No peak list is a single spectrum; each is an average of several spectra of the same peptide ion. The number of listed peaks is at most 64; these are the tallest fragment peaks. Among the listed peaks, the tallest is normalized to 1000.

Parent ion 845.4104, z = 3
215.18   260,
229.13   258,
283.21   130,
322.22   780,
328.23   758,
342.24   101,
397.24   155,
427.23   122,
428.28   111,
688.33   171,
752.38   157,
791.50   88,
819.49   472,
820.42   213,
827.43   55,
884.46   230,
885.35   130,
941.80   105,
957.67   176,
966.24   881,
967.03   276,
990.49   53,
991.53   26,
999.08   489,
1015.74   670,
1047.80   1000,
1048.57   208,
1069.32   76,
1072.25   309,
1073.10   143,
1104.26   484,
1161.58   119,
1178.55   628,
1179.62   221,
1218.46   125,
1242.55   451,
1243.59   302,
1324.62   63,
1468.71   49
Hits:
1. VDILVNNAGGGGPKPFDMPM(ox)ADFR | moderate
2. VDILVNNAGGGGPKPFDM(ox)PMADFR | very weak
Marked peaks under the best match: 322.22 -> y2, 752.38 -> y6, 1242.55 -> y10, 791.50 -> y14(2+), 1047.80 -> y20(2+), 1104.26 -> y21(2+), 1218.46 -> y23(2+), 215.18 -> b2, 328.23 -> b3, 1243.59 -> y10 isotope

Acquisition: This sample is of Escherichia coli origin. The data were collected using HCD fragmentation. Low-resolution MS/MS; allow 0.5 m/z on fragment masses.